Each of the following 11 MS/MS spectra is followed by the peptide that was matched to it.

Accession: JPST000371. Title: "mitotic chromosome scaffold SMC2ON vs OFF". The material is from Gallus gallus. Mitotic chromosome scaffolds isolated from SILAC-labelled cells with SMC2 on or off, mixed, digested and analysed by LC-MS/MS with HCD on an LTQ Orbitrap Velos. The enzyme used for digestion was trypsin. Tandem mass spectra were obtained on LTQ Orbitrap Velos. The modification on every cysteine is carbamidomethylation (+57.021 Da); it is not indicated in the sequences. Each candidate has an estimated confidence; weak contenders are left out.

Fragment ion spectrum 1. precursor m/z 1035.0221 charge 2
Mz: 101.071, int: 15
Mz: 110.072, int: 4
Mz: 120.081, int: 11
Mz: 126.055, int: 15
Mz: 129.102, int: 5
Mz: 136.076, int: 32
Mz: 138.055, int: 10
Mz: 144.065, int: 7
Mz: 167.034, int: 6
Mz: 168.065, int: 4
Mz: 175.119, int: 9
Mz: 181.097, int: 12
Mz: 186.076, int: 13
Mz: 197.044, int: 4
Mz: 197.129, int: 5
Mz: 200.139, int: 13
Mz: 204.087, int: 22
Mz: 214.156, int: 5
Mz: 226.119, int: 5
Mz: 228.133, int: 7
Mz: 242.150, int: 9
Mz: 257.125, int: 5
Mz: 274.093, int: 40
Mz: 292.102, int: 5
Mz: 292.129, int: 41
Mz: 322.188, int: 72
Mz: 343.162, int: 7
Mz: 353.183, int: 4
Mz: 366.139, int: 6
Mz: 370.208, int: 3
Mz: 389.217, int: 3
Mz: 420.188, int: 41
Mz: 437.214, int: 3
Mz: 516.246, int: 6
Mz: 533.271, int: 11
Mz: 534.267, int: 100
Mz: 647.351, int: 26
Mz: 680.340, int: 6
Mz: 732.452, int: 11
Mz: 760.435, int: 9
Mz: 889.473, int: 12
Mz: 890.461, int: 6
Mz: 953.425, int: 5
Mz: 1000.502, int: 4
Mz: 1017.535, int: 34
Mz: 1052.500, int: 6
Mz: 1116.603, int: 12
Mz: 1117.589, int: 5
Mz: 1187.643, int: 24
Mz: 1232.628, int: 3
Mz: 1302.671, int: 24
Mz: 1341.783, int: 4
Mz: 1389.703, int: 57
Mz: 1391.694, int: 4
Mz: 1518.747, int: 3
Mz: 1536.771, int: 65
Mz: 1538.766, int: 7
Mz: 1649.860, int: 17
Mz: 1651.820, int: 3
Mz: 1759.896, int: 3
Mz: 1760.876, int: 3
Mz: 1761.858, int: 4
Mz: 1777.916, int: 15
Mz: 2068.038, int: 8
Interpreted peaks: y1+ = 175.119, y2+ = 322.188, y3+ = 437.214, y4+ = 534.267, y5+ = 647.351, y6+ = 760.435, y7+ = 889.473, y8+ = 1017.535, y9+ = 1116.603, y10+ = 1187.643, y11+ = 1302.671, y12+ = 1389.703, y13+ = 1536.771, y14+ = 1649.860, y15+ = 1777.916, b2+ = 292.129, b3+ = 420.188, b4+ = 533.271, b5+ = 680.340, b9+ = 1052.500, y8-NH3+ = 1000.502, y15-H2O+ = 1759.896, y15-NH3+ = 1760.876, b4-NH3+ = 516.246, b13-NH3+ = 1518.747, VQ-CO internal = 200.139, QL-CO internal = 214.156, VQ internal = 228.133, QL internal = 242.150, QQ internal = 257.125, QQL internal = 370.208, QLF internal = 389.217, imm. Q = 101.071, imm. F = 120.081, imm. Y = 136.076
Candidate: YQQLFSDAVQELLPDFR
Confidence: 99%
Modifications: none

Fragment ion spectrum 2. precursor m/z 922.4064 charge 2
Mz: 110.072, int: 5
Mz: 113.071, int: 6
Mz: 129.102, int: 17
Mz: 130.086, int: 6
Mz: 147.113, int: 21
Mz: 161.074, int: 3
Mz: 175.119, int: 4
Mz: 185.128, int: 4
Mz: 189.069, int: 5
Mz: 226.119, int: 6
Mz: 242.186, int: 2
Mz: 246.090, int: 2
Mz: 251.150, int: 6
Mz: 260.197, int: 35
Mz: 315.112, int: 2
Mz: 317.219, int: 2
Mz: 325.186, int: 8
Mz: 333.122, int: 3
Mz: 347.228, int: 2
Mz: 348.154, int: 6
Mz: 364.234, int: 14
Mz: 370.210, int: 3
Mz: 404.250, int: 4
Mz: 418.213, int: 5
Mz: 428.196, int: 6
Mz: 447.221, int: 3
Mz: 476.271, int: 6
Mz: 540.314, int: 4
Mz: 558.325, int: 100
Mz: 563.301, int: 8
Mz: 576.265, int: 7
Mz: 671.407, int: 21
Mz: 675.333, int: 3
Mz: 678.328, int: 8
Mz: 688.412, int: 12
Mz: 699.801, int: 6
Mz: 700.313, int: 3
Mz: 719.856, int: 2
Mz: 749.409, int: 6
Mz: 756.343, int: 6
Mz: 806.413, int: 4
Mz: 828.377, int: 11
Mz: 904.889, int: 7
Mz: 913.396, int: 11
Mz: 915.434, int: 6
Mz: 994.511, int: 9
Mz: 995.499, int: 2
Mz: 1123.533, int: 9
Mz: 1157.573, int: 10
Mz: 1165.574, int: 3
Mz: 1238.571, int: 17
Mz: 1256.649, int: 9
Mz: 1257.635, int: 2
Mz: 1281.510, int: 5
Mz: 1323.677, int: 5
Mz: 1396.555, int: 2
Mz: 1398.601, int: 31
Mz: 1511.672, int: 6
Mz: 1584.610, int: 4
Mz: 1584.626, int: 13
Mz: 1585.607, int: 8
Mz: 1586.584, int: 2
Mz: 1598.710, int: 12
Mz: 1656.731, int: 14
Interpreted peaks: y1+ = 147.113, y2+ = 260.197, y4+ = 476.271, y5+ = 563.301, y6+ = 678.328, y7+ = 806.413, y9+ = 994.511, y10+ = 1123.533, y11+ = 1238.571, y12+ = 1398.601, y12++ = 699.801, y13+ = 1511.672, y13++ = 756.343, y14+ = 1598.710, y15++ = 828.377, b2+ = 189.069, b3+ = 246.090, b4+ = 333.122, b12+ = 1281.510, b15+ = 1584.610, y1-H2O+ = 129.102, y1-NH3+ = 130.086, y2-H2O+ = 242.186, b4-H2O+ = 315.112, b5-H2O+ = 428.196, a2+ = 161.074, precursor-H2O++ = 913.396
Candidate: GMGSLCDESTKDSTDIK
Confidence: 99%
Modifications: only the fixed ones

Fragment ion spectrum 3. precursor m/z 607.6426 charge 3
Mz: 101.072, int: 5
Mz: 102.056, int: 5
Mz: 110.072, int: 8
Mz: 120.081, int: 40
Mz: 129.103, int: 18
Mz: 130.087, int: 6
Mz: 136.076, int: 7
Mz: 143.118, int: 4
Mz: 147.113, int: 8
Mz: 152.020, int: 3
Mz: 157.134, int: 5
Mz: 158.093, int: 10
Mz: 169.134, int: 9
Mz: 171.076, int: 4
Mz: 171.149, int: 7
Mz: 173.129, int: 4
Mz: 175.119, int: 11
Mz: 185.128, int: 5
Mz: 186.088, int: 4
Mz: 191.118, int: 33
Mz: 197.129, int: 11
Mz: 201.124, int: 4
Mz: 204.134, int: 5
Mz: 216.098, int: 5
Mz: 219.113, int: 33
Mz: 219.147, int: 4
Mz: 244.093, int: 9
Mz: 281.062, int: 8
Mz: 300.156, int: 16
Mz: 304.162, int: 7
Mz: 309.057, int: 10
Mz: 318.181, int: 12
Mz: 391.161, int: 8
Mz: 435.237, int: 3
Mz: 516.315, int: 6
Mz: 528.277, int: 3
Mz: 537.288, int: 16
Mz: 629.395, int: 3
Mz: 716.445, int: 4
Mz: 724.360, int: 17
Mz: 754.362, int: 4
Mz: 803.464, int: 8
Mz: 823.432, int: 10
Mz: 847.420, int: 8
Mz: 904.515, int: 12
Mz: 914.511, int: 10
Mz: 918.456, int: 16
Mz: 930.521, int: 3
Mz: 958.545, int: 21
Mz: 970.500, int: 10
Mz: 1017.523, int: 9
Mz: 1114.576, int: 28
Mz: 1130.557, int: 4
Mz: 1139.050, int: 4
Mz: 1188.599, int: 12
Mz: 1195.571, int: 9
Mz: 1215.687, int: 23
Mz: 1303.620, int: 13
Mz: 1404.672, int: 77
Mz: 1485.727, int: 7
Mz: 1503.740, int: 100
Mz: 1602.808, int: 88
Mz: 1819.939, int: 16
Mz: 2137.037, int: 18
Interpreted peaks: y1+ = 175.119, y2+ = 304.162, y7+ = 958.545, y8++ = 537.288, y9+ = 1188.599, y10+ = 1303.620, y11+ = 1404.672, y12+ = 1503.740, y13+ = 1602.808, b2+ = 219.113, b3+ = 318.181, y1-NH3+ = 158.093, y12-H2O+ = 1485.727, a2+ = 191.118, VT-CO internal = 173.129, VT internal = 201.124, imm. Q = 101.072, imm. E = 102.056, imm. F = 120.081
Candidate: AFVVTDDDIRKQEER
Confidence: 99%
Modifications: none

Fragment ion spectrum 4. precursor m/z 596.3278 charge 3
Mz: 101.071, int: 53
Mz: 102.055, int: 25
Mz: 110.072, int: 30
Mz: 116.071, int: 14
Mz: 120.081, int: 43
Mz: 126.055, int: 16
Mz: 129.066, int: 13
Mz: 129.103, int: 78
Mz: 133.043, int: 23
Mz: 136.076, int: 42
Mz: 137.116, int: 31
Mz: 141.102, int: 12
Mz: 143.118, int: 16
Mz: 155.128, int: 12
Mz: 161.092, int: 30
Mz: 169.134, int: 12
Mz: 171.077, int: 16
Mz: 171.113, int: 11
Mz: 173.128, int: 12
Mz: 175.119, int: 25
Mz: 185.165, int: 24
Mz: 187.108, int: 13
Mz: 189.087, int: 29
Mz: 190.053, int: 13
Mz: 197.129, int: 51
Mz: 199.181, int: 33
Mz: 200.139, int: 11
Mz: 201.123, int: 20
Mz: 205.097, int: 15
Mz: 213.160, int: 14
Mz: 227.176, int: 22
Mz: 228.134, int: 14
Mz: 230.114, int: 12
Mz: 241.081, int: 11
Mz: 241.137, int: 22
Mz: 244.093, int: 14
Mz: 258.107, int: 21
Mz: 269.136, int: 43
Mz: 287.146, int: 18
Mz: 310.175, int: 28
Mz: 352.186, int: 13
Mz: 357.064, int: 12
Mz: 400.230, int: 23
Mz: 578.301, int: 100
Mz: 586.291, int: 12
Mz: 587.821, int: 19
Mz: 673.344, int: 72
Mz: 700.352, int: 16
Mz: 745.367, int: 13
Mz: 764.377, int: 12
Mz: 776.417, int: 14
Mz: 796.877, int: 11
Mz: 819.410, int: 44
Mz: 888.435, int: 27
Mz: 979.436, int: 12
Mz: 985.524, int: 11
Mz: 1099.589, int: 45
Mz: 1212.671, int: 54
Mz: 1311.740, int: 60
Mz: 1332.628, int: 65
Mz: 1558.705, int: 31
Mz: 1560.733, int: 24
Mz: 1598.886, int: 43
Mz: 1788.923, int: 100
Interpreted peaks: y1+ = 175.119, y3+ = 400.230, y9+ = 1099.589, y10+ = 1212.671, y11+ = 1311.740, y14+ = 1598.886, b2+ = 189.087, b2-H2O+ = 171.077, b3-H2O+ = 258.107, a2+ = 161.092, imm. Q = 101.071, imm. E = 102.055
Candidate: TSSSLVINSQLEKPQR
Confidence: 90%
Modifications: none

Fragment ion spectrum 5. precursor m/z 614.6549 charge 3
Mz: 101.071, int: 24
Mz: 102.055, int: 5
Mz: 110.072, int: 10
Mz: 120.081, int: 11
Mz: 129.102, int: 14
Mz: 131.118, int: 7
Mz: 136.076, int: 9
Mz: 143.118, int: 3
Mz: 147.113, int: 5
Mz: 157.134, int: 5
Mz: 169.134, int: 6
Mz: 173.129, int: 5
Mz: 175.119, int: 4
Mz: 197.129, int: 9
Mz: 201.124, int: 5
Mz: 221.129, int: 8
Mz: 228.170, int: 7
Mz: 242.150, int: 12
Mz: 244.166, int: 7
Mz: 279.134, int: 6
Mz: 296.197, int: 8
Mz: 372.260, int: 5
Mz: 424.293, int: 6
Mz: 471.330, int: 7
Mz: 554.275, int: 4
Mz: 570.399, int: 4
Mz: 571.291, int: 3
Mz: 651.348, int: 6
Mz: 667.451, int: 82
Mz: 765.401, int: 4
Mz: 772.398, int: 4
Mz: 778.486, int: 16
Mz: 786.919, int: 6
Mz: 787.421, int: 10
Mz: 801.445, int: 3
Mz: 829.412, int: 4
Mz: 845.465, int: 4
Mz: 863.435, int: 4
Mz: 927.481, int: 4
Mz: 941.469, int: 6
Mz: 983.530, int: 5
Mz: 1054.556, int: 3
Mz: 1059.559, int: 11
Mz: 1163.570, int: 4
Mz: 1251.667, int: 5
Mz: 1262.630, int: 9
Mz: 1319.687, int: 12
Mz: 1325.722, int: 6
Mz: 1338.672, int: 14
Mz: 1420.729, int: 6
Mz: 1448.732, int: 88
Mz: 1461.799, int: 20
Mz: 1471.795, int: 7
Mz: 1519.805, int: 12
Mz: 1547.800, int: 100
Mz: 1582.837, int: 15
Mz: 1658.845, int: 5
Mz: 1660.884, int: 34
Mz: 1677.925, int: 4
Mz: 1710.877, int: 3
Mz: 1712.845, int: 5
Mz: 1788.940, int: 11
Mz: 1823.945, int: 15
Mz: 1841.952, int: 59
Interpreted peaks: y1+ = 175.119, y5+ = 651.348, b8+ = 941.469, b9+ = 1054.556, b2-NH3++ = 120.081, precursor+ = 1841.952, imm. Q = 101.071, imm. E = 102.055, imm. H = 110.072
Candidate: RVDVLQDDLHTFVER
Confidence: 90%
Modifications: none

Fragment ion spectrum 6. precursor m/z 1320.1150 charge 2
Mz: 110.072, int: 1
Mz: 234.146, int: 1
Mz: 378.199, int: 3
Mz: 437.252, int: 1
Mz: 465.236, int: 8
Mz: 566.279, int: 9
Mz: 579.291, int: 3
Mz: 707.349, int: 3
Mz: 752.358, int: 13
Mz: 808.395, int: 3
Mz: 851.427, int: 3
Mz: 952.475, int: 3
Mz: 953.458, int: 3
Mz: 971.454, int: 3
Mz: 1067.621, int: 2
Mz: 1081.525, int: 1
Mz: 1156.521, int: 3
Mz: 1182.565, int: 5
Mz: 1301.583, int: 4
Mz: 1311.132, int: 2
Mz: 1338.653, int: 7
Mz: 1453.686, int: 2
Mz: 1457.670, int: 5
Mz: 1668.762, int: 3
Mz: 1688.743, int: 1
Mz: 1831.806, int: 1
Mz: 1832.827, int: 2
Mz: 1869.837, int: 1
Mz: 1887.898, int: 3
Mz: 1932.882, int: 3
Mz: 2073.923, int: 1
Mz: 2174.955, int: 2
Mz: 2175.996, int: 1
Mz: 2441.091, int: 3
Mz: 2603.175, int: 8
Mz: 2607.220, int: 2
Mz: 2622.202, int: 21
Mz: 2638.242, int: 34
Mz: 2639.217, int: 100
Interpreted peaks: y2+ = 234.146, y4+ = 378.199, y5+ = 465.236, y6+ = 566.279, y7+ = 752.358, y8+ = 851.427, y9+ = 952.475, y10+ = 1081.525, y11+ = 1182.565, y13+ = 1338.653, y14+ = 1453.686, y16+ = 1668.762, y18+ = 1932.882, y21++ = 1156.521, y22+ = 2441.091, b5+ = 579.291, b6+ = 707.349, b7+ = 808.395, b8+ = 971.454, b11+ = 1301.583, b13+ = 1457.670, b17+ = 1887.898, b8-H2O+ = 953.458, precursor+ = 2639.217, imm. H = 110.072
Candidate: VVEHNQTYSQDGVTETVWTSGSSK
Confidence: 99%
Modifications: none

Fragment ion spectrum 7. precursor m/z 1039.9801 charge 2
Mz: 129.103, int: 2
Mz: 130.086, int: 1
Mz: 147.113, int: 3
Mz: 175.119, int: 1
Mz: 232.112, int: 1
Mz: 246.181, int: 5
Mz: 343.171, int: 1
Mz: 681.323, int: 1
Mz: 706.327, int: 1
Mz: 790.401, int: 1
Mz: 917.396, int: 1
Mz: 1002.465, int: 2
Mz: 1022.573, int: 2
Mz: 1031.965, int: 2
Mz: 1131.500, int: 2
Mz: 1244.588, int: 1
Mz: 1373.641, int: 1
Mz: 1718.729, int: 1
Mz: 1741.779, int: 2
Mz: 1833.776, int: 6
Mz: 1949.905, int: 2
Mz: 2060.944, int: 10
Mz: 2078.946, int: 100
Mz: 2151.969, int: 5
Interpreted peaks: y1+ = 147.113, y2+ = 246.181, y6+ = 706.327, y18+ = 1949.905, b3+ = 343.171, b10+ = 1002.465, b11+ = 1131.500, b12+ = 1244.588, b13+ = 1373.641, b16+ = 1718.729, b17+ = 1833.776, b17++ = 917.396, y1-H2O+ = 129.103, y1-NH3+ = 130.086, precursor+ = 2078.946
Candidate: EGRPSGEAFAELESEEDVK
Confidence: 99%
Modifications: none

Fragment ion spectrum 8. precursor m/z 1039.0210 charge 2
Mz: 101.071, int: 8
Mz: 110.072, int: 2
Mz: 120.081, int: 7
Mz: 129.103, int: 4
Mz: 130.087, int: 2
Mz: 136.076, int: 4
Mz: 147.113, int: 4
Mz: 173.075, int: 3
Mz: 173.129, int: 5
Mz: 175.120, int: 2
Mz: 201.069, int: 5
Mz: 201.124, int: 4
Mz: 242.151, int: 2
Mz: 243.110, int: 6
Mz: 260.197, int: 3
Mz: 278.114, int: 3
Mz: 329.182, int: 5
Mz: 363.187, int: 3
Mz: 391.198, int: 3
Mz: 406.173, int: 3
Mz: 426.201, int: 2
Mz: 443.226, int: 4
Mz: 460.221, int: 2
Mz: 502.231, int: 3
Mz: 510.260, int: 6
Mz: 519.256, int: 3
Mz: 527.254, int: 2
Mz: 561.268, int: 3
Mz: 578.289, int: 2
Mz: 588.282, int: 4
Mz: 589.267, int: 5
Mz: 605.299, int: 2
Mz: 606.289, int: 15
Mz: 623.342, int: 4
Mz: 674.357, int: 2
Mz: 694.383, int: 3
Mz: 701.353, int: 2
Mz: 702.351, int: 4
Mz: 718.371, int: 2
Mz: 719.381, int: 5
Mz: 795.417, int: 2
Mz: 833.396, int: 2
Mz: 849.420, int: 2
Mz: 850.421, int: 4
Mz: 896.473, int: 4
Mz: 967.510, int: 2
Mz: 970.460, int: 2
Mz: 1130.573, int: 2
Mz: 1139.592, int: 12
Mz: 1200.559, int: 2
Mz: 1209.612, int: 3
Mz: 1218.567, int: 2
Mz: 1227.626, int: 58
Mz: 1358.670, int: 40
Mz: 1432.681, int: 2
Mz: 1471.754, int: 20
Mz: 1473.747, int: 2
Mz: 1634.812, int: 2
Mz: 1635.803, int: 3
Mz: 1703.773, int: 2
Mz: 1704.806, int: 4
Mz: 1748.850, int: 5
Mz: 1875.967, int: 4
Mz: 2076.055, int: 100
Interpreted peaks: y1+ = 147.113, y3+ = 363.187, y4+ = 510.260, y5+ = 623.342, y6+ = 694.383, y7+ = 795.417, y8+ = 896.473, y9+ = 967.510, y10+ = 1130.573, y11+ = 1227.626, y12+ = 1358.670, y13+ = 1471.754, y14+ = 1634.812, y15+ = 1748.850, b2+ = 201.124, b3+ = 329.182, b4+ = 443.226, b5+ = 606.289, b6+ = 719.381, b7+ = 850.421, y1-H2O+ = 129.103, y1-NH3+ = 130.087, y11-H2O+ = 1209.612, b4-NH3+ = 426.201, b5-H2O+ = 588.282, b5-NH3+ = 589.267, b6-NH3+ = 702.351, b7-NH3+ = 833.396, a2+ = 173.129, LQ internal = 242.151, QN internal = 243.110, NY internal = 278.114, NYI internal = 391.198, QNY internal = 406.173, LQNY internal = 519.256, imm. Q = 101.071, imm. F = 120.081, imm. Y = 136.076, y14+ M+1 = 1635.803
Candidate: SLQNYIMPYATTAIFSEK
Confidence: 99%
Modifications: none

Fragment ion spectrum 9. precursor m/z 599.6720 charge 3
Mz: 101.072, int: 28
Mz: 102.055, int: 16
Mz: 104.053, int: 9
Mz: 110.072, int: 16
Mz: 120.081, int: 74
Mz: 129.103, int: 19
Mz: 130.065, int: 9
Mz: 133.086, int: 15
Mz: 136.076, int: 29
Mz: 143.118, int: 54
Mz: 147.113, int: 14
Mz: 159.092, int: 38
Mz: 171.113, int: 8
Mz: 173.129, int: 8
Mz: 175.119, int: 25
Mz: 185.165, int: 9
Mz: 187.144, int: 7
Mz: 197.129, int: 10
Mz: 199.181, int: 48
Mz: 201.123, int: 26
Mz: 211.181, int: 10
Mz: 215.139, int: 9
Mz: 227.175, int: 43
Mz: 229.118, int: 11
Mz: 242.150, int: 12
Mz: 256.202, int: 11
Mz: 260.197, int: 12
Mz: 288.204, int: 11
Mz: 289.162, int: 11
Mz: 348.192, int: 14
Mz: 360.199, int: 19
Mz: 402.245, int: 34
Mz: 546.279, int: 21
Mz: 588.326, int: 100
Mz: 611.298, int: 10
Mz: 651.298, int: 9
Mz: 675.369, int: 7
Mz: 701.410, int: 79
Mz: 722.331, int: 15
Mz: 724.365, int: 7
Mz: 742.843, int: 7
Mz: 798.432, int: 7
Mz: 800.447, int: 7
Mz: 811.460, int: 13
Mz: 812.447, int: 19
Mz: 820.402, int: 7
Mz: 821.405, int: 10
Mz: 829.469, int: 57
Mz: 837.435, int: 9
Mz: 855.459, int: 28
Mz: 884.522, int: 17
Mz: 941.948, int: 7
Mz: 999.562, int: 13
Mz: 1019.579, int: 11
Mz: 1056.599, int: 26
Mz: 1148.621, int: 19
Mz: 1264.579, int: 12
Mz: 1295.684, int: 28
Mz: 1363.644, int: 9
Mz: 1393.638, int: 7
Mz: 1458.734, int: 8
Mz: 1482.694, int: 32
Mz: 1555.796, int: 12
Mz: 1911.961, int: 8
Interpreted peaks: y1+ = 175.119, y2+ = 288.204, y3+ = 402.245, y4+ = 588.326, y5+ = 701.410, y6+ = 829.469, y9+ = 1056.599, b2+ = 227.175, b8+ = 798.432, b9+ = 855.459, y6-NH3+ = 812.447, y11-H2O+ = 1295.684, a2+ = 199.181, LG-CO internal = 143.118, LG internal = 171.113, LQ internal = 242.150, imm. Q = 101.072, imm. E = 102.055, imm. W = 159.092
Candidate: ILLGSEQGGLQLWNIR
Confidence: 99%
Modifications: none

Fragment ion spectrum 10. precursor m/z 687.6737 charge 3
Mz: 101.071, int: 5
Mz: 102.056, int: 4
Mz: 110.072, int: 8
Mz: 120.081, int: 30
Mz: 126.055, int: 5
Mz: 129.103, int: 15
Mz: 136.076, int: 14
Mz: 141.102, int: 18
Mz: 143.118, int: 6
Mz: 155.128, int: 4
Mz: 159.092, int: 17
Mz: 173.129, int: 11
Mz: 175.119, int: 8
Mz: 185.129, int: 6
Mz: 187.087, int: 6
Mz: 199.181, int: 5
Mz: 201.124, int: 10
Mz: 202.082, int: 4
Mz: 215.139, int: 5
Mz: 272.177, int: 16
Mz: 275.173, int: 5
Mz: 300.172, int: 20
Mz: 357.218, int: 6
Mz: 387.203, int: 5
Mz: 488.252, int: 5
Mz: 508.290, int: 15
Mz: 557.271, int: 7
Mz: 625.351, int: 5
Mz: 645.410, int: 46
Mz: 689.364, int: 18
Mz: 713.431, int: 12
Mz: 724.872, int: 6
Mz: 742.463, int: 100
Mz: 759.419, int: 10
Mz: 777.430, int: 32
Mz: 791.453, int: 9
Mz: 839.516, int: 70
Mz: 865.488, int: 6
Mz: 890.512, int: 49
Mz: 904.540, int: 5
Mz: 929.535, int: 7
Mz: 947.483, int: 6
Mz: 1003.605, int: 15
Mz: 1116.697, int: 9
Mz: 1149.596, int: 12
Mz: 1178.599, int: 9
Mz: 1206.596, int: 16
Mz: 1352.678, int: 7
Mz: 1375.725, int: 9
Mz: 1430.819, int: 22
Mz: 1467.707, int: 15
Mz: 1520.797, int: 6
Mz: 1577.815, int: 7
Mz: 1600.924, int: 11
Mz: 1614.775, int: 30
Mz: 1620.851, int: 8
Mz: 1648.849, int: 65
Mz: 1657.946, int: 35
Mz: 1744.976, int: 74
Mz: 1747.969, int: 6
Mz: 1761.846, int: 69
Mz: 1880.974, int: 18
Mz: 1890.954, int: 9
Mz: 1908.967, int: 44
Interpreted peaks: y1+ = 175.119, y7+ = 865.488, y11+ = 1352.678, y12+ = 1467.707, y13+ = 1614.775, y14+ = 1761.846, b2+ = 300.172, a2+ = 272.177, imm. Q = 101.071, imm. E = 102.056, imm. F = 120.081, imm. W = 159.092
Candidate: LWFFDEETQSFKLNTR
Confidence: 90%
Modifications: none

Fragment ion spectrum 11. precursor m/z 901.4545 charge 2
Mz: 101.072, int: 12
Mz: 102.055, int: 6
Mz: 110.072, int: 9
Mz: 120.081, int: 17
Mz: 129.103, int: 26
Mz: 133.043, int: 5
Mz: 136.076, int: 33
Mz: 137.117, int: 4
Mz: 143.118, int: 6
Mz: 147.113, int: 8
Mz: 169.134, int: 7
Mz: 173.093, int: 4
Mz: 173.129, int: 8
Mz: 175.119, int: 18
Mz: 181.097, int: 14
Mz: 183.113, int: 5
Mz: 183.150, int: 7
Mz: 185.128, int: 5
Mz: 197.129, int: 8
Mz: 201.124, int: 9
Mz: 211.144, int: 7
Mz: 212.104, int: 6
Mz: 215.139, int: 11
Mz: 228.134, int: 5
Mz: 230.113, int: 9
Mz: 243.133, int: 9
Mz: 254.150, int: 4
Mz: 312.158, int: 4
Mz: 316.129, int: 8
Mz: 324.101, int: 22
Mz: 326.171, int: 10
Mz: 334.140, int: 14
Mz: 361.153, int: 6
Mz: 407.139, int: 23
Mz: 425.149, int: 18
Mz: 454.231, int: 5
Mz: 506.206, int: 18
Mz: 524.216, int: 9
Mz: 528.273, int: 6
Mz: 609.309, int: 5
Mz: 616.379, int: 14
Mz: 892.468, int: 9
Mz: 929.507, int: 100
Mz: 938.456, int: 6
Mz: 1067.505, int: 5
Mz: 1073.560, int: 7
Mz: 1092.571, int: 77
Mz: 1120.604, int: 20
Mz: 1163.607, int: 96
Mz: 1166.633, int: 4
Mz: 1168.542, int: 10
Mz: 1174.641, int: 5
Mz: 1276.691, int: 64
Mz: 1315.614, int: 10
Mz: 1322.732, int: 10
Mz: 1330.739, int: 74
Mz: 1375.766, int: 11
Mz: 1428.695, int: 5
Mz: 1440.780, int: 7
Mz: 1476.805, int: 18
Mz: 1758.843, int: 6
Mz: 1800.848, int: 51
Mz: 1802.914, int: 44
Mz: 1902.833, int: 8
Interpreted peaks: y1+ = 175.119, y9+ = 938.456, y10+ = 1067.505, y11+ = 1168.542, y12+ = 1315.614, y13+ = 1428.695, imm. E = 102.055, imm. F = 120.081, imm. Y = 136.076
Candidate: YPLLFTESSSISSNTR
Confidence: 90%
Modifications: none